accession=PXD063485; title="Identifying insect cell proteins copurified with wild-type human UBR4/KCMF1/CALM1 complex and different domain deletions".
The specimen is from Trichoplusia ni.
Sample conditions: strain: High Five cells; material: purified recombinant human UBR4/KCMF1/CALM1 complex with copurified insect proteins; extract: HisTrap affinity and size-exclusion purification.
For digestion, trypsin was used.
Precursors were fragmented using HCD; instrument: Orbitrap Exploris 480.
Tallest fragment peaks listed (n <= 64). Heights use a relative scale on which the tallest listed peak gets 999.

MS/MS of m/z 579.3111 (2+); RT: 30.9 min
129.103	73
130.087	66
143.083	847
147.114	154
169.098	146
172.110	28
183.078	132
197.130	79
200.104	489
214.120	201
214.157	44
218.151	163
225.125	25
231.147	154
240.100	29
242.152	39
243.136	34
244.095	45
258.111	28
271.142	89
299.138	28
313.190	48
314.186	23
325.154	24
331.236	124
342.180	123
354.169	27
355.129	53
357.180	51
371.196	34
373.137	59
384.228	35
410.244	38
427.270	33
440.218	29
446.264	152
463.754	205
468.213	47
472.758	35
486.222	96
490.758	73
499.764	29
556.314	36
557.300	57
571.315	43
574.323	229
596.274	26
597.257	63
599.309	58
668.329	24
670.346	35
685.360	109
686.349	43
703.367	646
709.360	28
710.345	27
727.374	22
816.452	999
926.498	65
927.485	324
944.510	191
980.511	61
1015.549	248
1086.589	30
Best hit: AAAQLEQDLAK
Match confidence: 99%
Runners-up: nothing close
Modifications: none; Molecular formula: C49H84N14O18; Precursor mass error: -1.0 ppm; Cleavages seen: 10 of 10; Observed mass: 1156.608 Da
Interpreted peaks:
816.45,y7+
143.08,b2+
703.37,y6+
200.10,internal-AQ
927.49,y8-NH3+
1015.55,y9+
574.32,y5+
463.75,y8-H2O++
214.12,b3+
944.51,y8+
218.15,y2+
147.11,y1+
446.26,y4+
331.24,y3+
342.18,b4+
685.36,y6-H2O+
486.22,internal-LEQD
271.14,internal-AAQ
129.10,y1-H2O+
130.09,y1-NH3+
926.50,y8-H2O+
373.14,internal-EQD
557.30,y5-NH3+
355.13,internal-EQD-H2O
357.18,internal-QDL
313.19,internal-AQL
244.10,internal-QD
214.16,internal-QL-CO
242.15,internal-QL
556.31,y5-H2O+
384.23,internal-AAQL
472.76,y8++
371.20,internal-QLE
243.14,internal-LE
1086.59,y10+
240.10,internal-EQ-H2O
499.76,y9-NH3++
172.11,internal-AQ-CO
258.11,internal-EQ
225.13,internal-LE-H2O
325.15,b4-NH3+
314.19,a4+